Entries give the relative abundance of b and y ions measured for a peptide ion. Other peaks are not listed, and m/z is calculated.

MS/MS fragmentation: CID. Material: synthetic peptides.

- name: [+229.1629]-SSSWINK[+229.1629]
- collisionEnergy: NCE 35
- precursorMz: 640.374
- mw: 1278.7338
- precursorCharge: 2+
- 317.202 | 290 [b1]
- 376.276 | 560 [y1]
- 404.234 | 210 [b2]
- 490.319 | 1000 [y2]
- 491.266 | 510 [b3]
- 603.403 | 680 [y3]
- 677.346 | 610 [b4]
- 789.482 | 460 [y4]
- 790.430 | 770 [b5]
- 876.514 | 420 [y5]
- 904.473 | 390 [b6]
- 963.546 | 510 [y6]
END

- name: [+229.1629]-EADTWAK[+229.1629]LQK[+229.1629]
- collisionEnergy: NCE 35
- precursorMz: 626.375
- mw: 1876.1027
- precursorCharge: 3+
- 359.213 | 74 [b1]
- 376.276 | 95 [y1]
- 430.250 | 42 [b2]
- 487.842 | 137 [y4 2+]
- 504.334 | 105 [y2]
- 523.360 | 126 [y5 2+]
- 545.277 | 453 [b3]
- 616.400 | 21 [y6 2+]
- 630.853 | 200 [b7 2+]
- 646.325 | 42 [b4]
- 666.924 | 1000 [y7 2+]
- 687.395 | 105 [b8 2+]
- 724.437 | 84 [y8 2+]
- 751.424 | 84 [b9 2+]
- 759.956 | 105 [y9 2+]
- 832.404 | 32 [b5]
- 903.441 | 42 [b6]
- 974.676 | 21 [y4]
- 1045.713 | 11 [y5]
END

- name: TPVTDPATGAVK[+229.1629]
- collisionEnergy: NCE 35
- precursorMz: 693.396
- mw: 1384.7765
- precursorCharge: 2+
- 298.176 | 110 [b3]
- 376.276 | 280 [y1]
- 399.224 | 60 [b4]
- 436.774 | 80 [y7 2+]
- 475.344 | 170 [y2]
- 494.287 | 60 [y8 2+]
- 514.251 | 590 [b5]
- 544.811 | 50 [y9 2+]
- 546.381 | 90 [y3]
- 594.345 | 50 [y10 2+]
- 603.403 | 250 [y4]
- 611.304 | 40 [b6]
- 642.872 | 120 [y11 2+]
- 682.341 | 110 [b7]
- 704.450 | 130 [y5]
- 775.488 | 50 [y6]
- 783.388 | 80 [b8]
- 840.410 | 30 [b9]
- 872.540 | 1000 [y7]
- 911.447 | 70 [b10]
- 987.567 | 180 [y8]
- 1010.515 | 140 [b11]
- 1088.615 | 150 [y9]
- 1187.683 | 30 [y10]
END

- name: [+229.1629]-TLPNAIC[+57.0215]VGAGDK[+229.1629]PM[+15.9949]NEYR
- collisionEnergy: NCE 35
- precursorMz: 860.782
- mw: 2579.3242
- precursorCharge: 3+
- 331.218 | 10 [b1]
- 338.182 | 30 [y2]
- 444.302 | 20 [b2]
- 591.811 | 120 [y7 2+]
- 726.435 | 20 [b5]
- 825.356 | 30 [y6]
- 839.519 | 1000 [b6]
- 878.495 | 20 [b13 2+]
- 1069.022 | 50 [y17 2+]
- 1122.082 | 30 [b17 2+]
- 1125.564 | 10 [y18 2+]
- 1203.614 | 10 [b18 2+]
- 1398.725 | 70 [b12]
END